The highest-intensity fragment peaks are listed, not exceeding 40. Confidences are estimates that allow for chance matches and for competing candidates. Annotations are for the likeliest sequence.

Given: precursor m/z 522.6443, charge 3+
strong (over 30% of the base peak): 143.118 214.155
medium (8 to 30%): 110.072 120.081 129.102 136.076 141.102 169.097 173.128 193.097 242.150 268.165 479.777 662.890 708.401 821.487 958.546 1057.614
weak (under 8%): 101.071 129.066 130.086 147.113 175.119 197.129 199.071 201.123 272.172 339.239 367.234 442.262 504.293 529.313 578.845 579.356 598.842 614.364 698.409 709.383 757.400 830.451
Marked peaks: 147.113 -> y1 +K, 579.356 -> y4 +LYR, 708.401 -> y5 +E, 821.487 -> y6 +I, 958.546 -> y7 +H, 479.777 -> y7 2+, 1057.614 -> y8 +V, 529.313 -> y8 2+, 578.845 -> y9 2+ +V, 614.364 -> y10 2+ +A, 662.890 -> y11 2+ +P, 442.262 -> y11 3+, 698.409 -> y12 2+ +A, 242.150 -> b2 +(+57.02)-IA, 129.102 -> y1-H2O, 130.086 -> y1-NH3, 143.118 -> a1, 214.155 -> a2, 141.102 -> internal AP-CO, 169.097 -> internal AP, 268.165 -> internal PAV, 367.234 -> internal PAVV, 504.293 -> internal PAVVH, 110.072 -> imm H, 136.076 -> imm Y
Candidate: (+57.02)-IAPAVVHIELYRK - probable, 85%; alternatively anything else - unlikely, 15%
Modified residues: carbamidomethylation on the N-terminus; Formula: C73H120N20O18; Mass error: +1.4 ppm; Share of listed intensity explained: 82%; Stretches of unproven order: L10-R12

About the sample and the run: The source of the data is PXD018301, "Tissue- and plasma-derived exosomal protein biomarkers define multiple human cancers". Species listed for the study: Homo sapiens and Mus musculus. Experimental condition: strain: 4T1 (breast cancer cell line); material: exosomes from cell culture supernatant; extract: sequential ultracentrifugation, tryptic digest. The digest was prepared with trypsin. These are HCD spectra.